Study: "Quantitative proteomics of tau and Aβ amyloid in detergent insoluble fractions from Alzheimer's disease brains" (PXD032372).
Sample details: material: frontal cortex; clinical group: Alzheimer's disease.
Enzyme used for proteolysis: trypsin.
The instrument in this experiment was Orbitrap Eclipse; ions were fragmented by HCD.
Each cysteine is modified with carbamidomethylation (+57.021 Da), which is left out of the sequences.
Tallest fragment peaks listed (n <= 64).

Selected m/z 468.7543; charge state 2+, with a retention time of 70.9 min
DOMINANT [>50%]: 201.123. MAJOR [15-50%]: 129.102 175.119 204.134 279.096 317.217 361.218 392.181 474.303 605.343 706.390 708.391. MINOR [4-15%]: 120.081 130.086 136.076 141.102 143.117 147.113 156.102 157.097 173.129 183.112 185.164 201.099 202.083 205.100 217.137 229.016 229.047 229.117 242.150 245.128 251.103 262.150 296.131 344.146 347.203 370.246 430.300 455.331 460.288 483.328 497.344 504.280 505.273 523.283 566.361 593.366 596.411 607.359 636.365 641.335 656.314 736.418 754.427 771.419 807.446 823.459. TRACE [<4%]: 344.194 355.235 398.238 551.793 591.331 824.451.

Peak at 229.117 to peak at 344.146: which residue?
A gap of 115.029 fits aspartate (D), residue mass 115.027.

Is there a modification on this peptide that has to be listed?
Negative.

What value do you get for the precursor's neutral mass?
In daltons, 935.494, from (m/z − 1.00728) × 2.

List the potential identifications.
DIDYLIGK
Match confidence: 99%

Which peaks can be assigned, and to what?
ion	m/z
y1-18	129.10
y1-17	130.09
imm(Y)	136.08
y1	147.11
a2	201.12
y2	204.13
b2	229.12
y3	317.22
b3	344.15
internal-IDY	392.18
y4	430.30
y5	593.37
y6	708.39
Another precursor seems to contribute: LKGAILTTMLVSR [z=3] - y1 175.12, y2 262.15, y3 361.22, b4 370.25, y4 474.30, b5 483.33, b6 596.41, y5 605.34, y6 706.39